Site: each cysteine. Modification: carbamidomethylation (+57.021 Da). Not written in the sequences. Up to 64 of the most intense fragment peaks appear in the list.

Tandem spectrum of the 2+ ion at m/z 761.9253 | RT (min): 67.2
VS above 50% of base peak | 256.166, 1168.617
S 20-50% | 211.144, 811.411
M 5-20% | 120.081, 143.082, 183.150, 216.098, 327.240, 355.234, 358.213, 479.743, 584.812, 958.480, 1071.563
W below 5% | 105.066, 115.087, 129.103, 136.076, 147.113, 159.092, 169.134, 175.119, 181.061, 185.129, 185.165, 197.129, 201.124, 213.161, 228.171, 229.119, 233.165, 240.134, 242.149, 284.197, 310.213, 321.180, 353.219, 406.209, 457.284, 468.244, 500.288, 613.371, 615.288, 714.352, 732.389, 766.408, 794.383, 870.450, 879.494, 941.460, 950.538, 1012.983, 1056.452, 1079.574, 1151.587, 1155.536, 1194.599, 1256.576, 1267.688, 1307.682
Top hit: AAIVPLFPVYNYR
P(correct): 99%
Other candidates: none found
Molecular formula: C75H111N17O17 | Monoisotopic mass: 1521.8344 Da | Precursor mass error: +1.1 ppm | Matched intensity: 87% | Cleavages seen: 9 of 12 | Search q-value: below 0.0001 | From protein: Lipid A biosynthesis acyltransferase (lpxM, A0A6L9JKP7) | Species: Photorhabdus laumondii | Measured neutral mass: 1521.836 Da
Ion assignments: a(2) at 115.09, immonium F at 120.08, immonium Y at 136.08, b(2) at 143.08, internal VP-CO at 169.13, y(1) at 175.12, internal PL-CO at 183.15, internal AI at 185.13, internal IV-CO at 185.17, internal VP at 197.13, internal PL at 211.14, internal IV at 213.16, a(3) at 228.17, b(3) at 256.17, internal AIV at 284.20, internal IVP at 310.21, a(4) at 327.24, b(4) at 355.23, internal PLF at 358.21, y(6)(2+) at 406.21, internal VPLF at 457.28, y(7)(2+) at 479.74, y(9)(2+) at 584.81, y(4) at 615.29, y(5) at 714.35, y(6)-NH3 at 794.38, y(6) at 811.41, y(7)-NH3 at 941.46, y(7) at 958.48, y(8) at 1071.56, y(9)-NH3 at 1151.59, y(9) at 1168.62, y(10) at 1267.69
Likely also present: SQIDEALNALFSSK (2+), giving y(1) at 147.11, b(2) at 216.10, y(3) at 321.18, y(4) at 468.24, y(7) at 766.41, y(8) at 879.49, y(9) at 950.54, y(10) at 1079.57, y(11) at 1194.60, y(12) at 1307.68

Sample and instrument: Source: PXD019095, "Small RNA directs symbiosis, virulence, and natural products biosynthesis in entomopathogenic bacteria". The sample was obtained from Photorhabdus laumondii. Digestion was done with trypsin. MS instrument: Q Exactive.